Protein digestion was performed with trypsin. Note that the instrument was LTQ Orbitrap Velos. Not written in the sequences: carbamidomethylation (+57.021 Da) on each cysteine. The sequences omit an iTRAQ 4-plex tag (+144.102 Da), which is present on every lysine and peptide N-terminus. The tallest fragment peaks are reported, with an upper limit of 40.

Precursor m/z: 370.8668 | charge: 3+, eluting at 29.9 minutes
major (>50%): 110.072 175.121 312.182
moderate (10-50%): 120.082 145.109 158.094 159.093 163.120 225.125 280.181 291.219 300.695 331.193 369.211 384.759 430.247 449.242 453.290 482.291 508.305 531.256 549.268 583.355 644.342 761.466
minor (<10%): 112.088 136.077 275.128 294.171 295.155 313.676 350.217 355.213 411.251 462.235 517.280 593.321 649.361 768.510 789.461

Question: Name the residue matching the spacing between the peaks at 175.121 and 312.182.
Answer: The peaks are 137.061 apart, matching histidine (H) with residue mass 137.059.

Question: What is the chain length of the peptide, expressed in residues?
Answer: It contains 7 residues.

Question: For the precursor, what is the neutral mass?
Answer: 1109.579 Da, where the mass equals 3 times (m/z − 1.00728).

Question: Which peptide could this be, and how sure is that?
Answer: WMSLHHR
Confidence: confident
Also possible: none

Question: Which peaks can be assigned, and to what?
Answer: 110.072 [H immonium]; 112.088 [R-NH3 immonium]; 145.109 [cleaved tag]; 158.094 [y1-NH3]; 159.093 [W immonium]; 175.121 [y1]; 225.125 [y3++]; 275.128 [internal-HH]; 294.171 [y2-H2O]; 295.155 [y2-NH3]; 312.182 [y2]; 331.193 [b1]; 449.242 [y3]; 462.235 [b2]; 531.256 [b3-H2O]; 549.268 [b3]; 644.342 [b4-H2O]; 649.361 [y5]

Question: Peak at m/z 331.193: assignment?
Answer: The signal at m/z 331.193 corresponds to b1, namely the first residue (W), charge 1+.

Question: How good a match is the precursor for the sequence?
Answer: Computed m/z 370.8631, giving +10.0 ppm error.

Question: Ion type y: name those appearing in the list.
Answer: y1, y2, y3 and y5.

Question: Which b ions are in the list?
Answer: b1, b2 and b3.